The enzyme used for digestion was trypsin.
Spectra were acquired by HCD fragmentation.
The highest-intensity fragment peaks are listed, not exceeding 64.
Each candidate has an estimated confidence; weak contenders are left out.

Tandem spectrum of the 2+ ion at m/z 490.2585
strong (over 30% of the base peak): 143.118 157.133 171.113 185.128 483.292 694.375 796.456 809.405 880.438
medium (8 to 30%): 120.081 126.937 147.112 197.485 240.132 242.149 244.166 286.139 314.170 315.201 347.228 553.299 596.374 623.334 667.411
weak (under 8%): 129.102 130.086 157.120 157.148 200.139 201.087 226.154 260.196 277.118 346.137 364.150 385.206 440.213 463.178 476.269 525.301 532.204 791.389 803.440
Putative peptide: VADAFESIK
How sure: confident, 99%
Chemical formula: C44H70N10O15
Explained intensity: 52%
Measured neutral mass: 978.502 Da
Interpreted peaks:
y(7): 809.405
y(8): 880.438
a(2): 143.118
b(2): 171.113
y(6): 694.375
imm(F): 120.081
y(5): 623.334
b(3): 286.139
y(1): 147.112
y(3): 347.228
y(1)-H2O: 129.102
y(4): 476.269
internal FE: 277.118
internal DAFE: 463.178
y(1)-NH3: 130.086
y(7)-H2O: 791.389
internal FES: 364.150
internal FES-H2O: 346.137
y(2): 260.196
Probably mixed in: AIEALPAAPK (2+), giving b(2) 185.128, y(2) 244.166, b(3) 314.170, y(3) 315.201, b(4) 385.206, y(5) 483.292, y(6) 596.374, y(7) 667.411, y(8) 796.456